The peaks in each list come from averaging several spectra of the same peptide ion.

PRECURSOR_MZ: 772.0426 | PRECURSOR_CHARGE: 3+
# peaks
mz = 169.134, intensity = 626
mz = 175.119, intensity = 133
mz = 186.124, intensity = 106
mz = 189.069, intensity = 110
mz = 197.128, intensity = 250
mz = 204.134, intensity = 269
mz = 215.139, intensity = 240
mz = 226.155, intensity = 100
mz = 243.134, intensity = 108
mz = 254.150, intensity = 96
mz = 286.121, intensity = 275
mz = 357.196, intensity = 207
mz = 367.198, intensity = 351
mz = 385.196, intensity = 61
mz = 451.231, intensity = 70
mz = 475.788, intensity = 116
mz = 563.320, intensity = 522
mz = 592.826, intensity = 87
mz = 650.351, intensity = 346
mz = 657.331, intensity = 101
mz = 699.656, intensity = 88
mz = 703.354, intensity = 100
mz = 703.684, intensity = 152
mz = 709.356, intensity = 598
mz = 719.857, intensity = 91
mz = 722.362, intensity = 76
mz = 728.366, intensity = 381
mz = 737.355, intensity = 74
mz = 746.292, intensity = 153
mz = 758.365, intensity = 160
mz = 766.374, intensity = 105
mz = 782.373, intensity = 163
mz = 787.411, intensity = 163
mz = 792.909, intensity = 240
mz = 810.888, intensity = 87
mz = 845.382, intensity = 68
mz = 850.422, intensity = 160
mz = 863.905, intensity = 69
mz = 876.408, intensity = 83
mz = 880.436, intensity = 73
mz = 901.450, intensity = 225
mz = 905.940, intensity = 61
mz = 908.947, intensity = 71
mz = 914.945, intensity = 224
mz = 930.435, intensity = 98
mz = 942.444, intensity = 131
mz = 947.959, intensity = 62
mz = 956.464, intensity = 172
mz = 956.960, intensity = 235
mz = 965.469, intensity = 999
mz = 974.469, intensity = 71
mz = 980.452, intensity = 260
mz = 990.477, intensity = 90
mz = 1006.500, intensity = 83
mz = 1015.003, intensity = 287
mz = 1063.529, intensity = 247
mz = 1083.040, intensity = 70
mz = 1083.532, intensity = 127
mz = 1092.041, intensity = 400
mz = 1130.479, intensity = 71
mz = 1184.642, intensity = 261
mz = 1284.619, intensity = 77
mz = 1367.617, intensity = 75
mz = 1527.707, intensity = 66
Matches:
1. MGPVTEDERN[+0.9840]GLINHSPVYGK - 99%
Modified residues: deamidation on N10 | Theoretical neutral mass: 2313.1059 Da | Bond coverage: 14 of 20 | Protein: Uncharacterized protein YjgR (yjgR, P39342) | Order taken from the database: E8-N10, G11-I13, P17-V18, G20-K21
Ions assigned: y_2 (204.134), y_3 (367.198), y_5 (563.320), y_6 (650.351), y_7 (787.411), y_8 (901.450), y_8(2+) (451.231), y_11 (1184.642), y_11(2+) (592.826), y_14(2+) (792.909), y_15(2+) (850.422), y_16(2+) (914.945), y_17(2+) (965.469), y_18(2+) (1015.003), y_19(2+) (1063.529), y_19(3+) (709.356), y_20(2+) (1092.041), y_20(3+) (728.366), b_2 (189.069), b_3 (286.121), b_10 (1130.479), b_14 (1527.707), b_16(2+) (876.408), b_18(2+) (974.469), y_2-H2O (186.124), y_16-H2O(2+) (905.940), y_17-H2O(2+) (956.464), y_17-NH3(2+) (956.960), y_20-H2O(2+) (1083.040), y_20-NH3(2+) (1083.532), p-NH3(3+) (766.374), int. PV-CO (169.134), int. PV (197.128), int. GPV (254.150)

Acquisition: The sample was taken from Escherichia coli. Fragmentation mode: HCD.